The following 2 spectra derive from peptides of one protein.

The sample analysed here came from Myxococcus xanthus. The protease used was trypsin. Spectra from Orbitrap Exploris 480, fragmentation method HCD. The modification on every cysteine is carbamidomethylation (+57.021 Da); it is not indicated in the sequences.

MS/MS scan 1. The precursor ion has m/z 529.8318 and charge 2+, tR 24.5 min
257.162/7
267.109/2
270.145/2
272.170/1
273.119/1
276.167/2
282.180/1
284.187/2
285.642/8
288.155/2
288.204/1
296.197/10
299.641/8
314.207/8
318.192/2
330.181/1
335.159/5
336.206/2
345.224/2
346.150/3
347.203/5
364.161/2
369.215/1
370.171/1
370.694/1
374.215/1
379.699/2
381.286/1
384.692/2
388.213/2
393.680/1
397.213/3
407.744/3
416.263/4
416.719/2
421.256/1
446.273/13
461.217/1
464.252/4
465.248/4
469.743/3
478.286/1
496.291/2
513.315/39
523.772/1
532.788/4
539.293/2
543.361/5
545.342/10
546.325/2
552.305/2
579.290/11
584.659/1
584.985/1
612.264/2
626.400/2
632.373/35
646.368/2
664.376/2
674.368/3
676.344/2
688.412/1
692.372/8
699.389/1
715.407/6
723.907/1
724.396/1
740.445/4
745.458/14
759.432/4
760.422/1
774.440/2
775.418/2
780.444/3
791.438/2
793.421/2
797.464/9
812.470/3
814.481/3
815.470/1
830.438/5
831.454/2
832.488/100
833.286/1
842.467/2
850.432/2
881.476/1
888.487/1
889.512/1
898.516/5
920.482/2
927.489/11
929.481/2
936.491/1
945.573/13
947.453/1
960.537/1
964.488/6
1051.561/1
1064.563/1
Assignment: ILSLSVVATR [near certain]
Fragment matches:
270.15  int. SLS-H2O
276.17  y2
288.16  int. SLS
296.20  b3-H2O
314.21  b3
330.18  y3-NH3
347.20  y3
407.74  y8-H2O 2+
446.27  y4
545.34  y5
632.37  y6
745.46  y7
814.48  y8-H2O
815.47  y8-NH3
832.49  y8
945.57  y9
Probably co-isolated: HVVENLTGNLPALGR, charge 3, m/z 530.63; its peaks: b3 336.21, y3 345.22, y4 416.26, b4 465.25, y5 513.32, b5 579.29, y6 626.40, b6 692.37, y7 740.45, b7 793.42, y8 797.46, y9 898.52, b9 964.49

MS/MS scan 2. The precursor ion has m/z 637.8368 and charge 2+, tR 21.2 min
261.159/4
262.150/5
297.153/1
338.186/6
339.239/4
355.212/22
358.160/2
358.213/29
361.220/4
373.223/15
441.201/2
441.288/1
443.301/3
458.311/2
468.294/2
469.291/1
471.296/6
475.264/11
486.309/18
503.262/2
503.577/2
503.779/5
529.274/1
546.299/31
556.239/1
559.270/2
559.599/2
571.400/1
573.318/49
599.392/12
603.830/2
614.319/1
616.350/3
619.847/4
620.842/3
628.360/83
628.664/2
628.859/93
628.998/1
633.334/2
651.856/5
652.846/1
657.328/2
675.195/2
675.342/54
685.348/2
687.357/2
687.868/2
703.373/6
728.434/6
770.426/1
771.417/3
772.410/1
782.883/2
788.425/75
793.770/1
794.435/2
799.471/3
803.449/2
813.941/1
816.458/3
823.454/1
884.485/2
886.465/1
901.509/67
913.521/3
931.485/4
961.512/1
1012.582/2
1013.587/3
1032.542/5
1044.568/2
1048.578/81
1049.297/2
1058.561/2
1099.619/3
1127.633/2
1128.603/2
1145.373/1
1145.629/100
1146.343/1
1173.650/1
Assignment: ETLDLSLQEAR [very likely]
Fragment matches:
441.20  b4-H2O
503.26  y4
573.32  y10 2+
616.35  y5
703.37  y6
772.41  b7
816.46  y7
931.49  y8
1044.57  y9
1128.60  y10-NH3
1145.63  y10
Probably co-isolated: KPFLLEANVSR, charge 2, m/z 637.37; its peaks: y2 262.15, y3 361.22, b3 373.22, y4 475.26, b4 486.31, y5 546.30, b5 599.39, y6 675.34, b6 728.43, y7 788.43, b7 799.47, y8 901.51, b8 913.52, b9 1012.58, y9 1048.58, b10 1099.62

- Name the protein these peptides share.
  histidine kinase (MXAN_3606, Q1D6C9).

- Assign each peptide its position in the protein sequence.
  ETLDLSLQEAR (323-333), ILSLSVVATR (496-505).

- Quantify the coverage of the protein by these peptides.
  The covered part amounts to 21 of 716 residues (3%).